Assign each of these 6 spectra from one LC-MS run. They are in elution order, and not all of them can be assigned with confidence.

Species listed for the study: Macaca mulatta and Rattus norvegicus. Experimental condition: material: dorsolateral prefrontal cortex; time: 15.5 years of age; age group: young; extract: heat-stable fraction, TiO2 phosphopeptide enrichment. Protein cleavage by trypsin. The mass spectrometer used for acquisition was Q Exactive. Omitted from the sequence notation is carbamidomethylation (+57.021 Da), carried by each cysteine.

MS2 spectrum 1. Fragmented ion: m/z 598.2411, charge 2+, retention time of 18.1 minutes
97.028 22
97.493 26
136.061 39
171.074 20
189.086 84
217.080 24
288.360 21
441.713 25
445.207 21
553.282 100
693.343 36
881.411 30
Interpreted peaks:
* 553.282 = y5
* 217.080 = b2 +SE
* 693.343 = y7-H3PO4
* 881.411 = y9-H3PO4
* 189.086 = a2
Putative IDs:
* SESTGT[+79.9663]PGHSR: 0.90

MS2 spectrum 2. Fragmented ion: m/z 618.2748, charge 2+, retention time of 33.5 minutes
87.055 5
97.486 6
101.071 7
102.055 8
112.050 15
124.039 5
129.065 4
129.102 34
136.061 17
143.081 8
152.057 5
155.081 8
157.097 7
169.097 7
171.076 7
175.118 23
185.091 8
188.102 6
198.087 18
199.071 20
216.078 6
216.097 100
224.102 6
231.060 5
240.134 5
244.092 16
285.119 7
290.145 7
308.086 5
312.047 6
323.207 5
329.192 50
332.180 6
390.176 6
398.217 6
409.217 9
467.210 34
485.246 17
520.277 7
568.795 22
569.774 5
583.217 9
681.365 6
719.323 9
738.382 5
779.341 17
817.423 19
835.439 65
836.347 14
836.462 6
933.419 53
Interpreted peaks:
* 175.118 = y1 +R
* 329.192 = y3 +PG
* 583.217 = y5 +SS[+79.9663]
* 779.341 = y7 +PV
* 390.176 = y7++
* 933.419 = y9 +PG
* 467.210 = y9++
* 216.097 = b2 +NT
* 398.217 = y4-H3PO4
* 485.246 = y5-H3PO4
* 681.365 = y7-H3PO4
* 738.382 = y8-H3PO4
* 835.439 = y9-H3PO4
* 198.087 = b2-H2O
* 199.071 = b2-NH3
* 285.119 = b3-H2O
* 87.055 = a1
* 188.102 = a2
* 155.081 = int(PG)
* 157.097 = int(SP-CO)
* 185.091 = int(SP)
Putative IDs:
* NTSPGPVSS[+79.9663]PGR: 0.95
* NTSPGPVS[+79.9663]SPGR: 0.05
The site of the modification is ambiguous.

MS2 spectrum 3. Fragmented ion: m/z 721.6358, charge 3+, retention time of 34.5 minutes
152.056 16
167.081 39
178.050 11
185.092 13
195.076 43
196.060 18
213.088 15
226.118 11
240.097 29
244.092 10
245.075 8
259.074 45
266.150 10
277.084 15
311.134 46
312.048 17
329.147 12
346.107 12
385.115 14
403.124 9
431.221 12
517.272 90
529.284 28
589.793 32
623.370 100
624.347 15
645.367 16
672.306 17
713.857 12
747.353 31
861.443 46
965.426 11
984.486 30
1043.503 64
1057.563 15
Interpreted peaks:
* 517.272 = y5
* 645.367 = y6 +K
* 861.443 = y8 +SE
* 431.221 = y8++
* 1057.563 = y10 +PV
* 529.284 = y10++
* 277.084 = b2 +EM[+15.9949]
* 213.088 = b2-CH4SO
* 259.074 = b2-H2O
* 346.107 = b3-H2O
* 403.124 = b4-H2O
Putative IDs:
* EM[+15.9949]SGSNETSS[+79.9663]PVSEKPSASR: 0.45
* EM[+15.9949]SGSNETS[+79.9663]SPVSEKPSASR: 0.15
* EM[+15.9949]SGS[+79.9663]NETSSPVSEKPSASR: 0.10
* EM[+15.9949]S[+79.9663]GSNETSSPVSEKPSASR: 0.10
The site of the modification is ambiguous.

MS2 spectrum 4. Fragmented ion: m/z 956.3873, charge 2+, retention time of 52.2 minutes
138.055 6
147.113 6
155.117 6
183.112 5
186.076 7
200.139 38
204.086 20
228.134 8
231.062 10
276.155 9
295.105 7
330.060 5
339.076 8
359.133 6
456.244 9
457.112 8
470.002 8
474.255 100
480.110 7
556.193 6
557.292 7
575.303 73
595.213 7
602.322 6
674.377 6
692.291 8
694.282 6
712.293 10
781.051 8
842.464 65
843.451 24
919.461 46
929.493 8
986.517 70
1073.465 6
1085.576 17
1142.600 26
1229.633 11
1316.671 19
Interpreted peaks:
* 147.113 = y1 +K
* 276.155 = y2 +E
* 474.255 = y4 +PT
* 575.303 = y5 +T
* 674.377 = y6 +V
* 842.464 = y8 +PA
* 929.493 = y9 +S
* 986.517 = y10 +G
* 1085.576 = y11 +V
* 1142.600 = y12 +G
* 1229.633 = y13 +S
* 1316.671 = y14 +S
* 456.244 = y4-H2O
* 557.292 = y5-H2O
Putative IDs:
* SS[+79.9663]S[+79.9663]SSSSGVGSPAVTPTEK: 0.15
* SS[+79.9663]SS[+79.9663]SSSGVGSPAVTPTEK: 0.10
* SSS[+79.9663]S[+79.9663]SSSGVGSPAVTPTEK: 0.10
* SS[+79.9663]SSS[+79.9663]SSGVGSPAVTPTEK: 0.10
The site of the modification is ambiguous.

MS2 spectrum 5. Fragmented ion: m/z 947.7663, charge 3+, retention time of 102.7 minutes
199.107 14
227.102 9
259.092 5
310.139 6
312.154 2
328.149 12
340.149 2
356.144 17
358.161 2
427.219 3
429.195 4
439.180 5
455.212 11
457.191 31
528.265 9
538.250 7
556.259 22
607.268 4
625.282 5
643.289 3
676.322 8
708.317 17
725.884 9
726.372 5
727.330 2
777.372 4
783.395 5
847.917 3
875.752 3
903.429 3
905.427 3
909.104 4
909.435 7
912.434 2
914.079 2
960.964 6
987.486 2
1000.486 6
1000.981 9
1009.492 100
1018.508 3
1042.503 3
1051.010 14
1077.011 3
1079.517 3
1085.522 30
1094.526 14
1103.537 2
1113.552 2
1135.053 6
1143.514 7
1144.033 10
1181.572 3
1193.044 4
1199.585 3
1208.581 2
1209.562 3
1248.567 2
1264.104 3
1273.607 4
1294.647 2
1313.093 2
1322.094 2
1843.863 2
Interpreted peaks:
* 676.322 = y6
* 777.372 = y7 +T
* 905.427 = y8 +Q
* 1018.508 = y9 +L
* 1181.572 = y10 +Y
* 1294.647 = y11 +L
* 725.884 = y12++ +R
* 783.395 = y13++ +D
* 847.917 = y14++ +E
* 912.434 = y15++ +E
* 960.964 = y16++ +P
* 1009.492 = y17++ +P
* 1143.514 = y19++ +ST[+79.9663]
* 1193.044 = y20++ +V
* 1322.094 = y22++ +EE
* 914.079 = y23+++ +P
* 199.107 = b2 +TP
* 328.149 = b3 +E
* 457.191 = b4 +E
* 556.259 = b5 +V
* 643.289 = b6 +S
* 903.429 = y15-H2O++
* 1000.981 = y17-NH3++
* 1051.010 = y18-H3PO4++
* 1094.526 = y19-H3PO4++
* 1208.581 = y21-H3PO4++
* 1248.567 = y21-H2O++
* 1313.093 = y22-H2O++
* 310.139 = b3-H2O
* 439.180 = b4-H2O
* 538.250 = b5-H2O
* 625.282 = b6-H2O
* 429.195 = a4
* 528.265 = a5
* 227.102 = int(PE)
* 259.092 = int(EE)
* 340.149 = int(EEV-H2O)
* 356.144 = int(PEE)
* 358.161 = int(EEV)
* 455.212 = int(PEEV)
Putative IDs:
* TPEEVST[+79.9663]PPEEDRLYLQTPTSSER: 0.99

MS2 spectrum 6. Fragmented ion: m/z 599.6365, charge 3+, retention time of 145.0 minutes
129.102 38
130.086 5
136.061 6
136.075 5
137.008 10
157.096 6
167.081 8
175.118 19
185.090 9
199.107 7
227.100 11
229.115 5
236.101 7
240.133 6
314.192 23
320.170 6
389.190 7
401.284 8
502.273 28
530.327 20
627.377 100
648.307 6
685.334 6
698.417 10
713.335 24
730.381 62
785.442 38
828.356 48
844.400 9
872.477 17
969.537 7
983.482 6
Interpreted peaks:
* 175.118 = y1 +R
* 401.284 = y3 +LL
* 530.327 = y4 +E
* 627.377 = y5 +P
* 314.192 = y5++
* 698.417 = y6 +A
* 785.442 = y7 +S
* 872.477 = y8 +S
* 969.537 = y9 +P
* 320.170 = b2 +RY
* 713.335 = b5 +S[+79.9663]LI
* 828.356 = b6 +D
* 389.190 = b3-H3PO4
* 502.273 = b4-H3PO4
* 730.381 = b6-H3PO4
* 685.334 = a5
* 157.096 = int(PS-CO)
* 167.081 = int(PS-H2O)
* 185.090 = int(PS)
* 199.107 = int(PE-CO)
* 227.100 = int(PE)
* 229.115 = int(ID)
* 136.075 = immonium Y
Putative IDs:
* RYS[+79.9663]LIDPSSAPELLR: 0.99